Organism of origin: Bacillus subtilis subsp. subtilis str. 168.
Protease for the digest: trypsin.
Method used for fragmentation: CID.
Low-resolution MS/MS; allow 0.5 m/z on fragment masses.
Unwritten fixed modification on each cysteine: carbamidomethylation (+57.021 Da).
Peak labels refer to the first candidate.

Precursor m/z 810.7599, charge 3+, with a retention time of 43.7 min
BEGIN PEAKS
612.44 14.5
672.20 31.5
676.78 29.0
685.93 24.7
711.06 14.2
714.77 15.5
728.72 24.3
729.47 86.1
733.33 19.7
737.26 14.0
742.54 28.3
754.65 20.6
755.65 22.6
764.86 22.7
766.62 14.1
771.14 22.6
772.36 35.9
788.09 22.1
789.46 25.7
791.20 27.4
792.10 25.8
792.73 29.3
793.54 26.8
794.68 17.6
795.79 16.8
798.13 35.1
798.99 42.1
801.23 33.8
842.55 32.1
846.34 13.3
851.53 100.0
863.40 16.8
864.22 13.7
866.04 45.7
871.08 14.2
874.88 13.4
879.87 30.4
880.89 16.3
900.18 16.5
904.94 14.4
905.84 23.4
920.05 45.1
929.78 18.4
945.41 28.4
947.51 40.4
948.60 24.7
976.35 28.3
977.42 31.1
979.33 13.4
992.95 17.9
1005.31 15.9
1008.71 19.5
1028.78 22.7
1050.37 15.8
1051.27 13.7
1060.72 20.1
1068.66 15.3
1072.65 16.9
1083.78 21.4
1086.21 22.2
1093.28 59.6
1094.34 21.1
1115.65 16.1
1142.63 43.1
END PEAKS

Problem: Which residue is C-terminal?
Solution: Lysine, i.e. K.

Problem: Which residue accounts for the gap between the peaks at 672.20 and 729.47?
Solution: The distance between the peaks is 57.27, which fits the residue mass of glycine (G), 57.02.

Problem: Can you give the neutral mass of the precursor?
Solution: By the relation M = (m/z − 1.00728) × 3, M is 2429.258 Da.

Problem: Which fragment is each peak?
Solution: 672.20: y6, 729.47: y7, 947.51: y9, 788.09: y15(2+), 685.93: b13(2+), 742.54: b14(2+), 851.53: b16(2+), 879.87: b17(2+), 992.95: b19(2+), 1028.78: b20(2+), 1086.21: b21(2+), 1142.63: b22(2+), 948.60: y9 M+1

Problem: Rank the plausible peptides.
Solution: YILAPKGIQVGTEIMSGPEADIK (0.99)

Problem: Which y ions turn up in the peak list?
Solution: y6, y7, y9 and y15.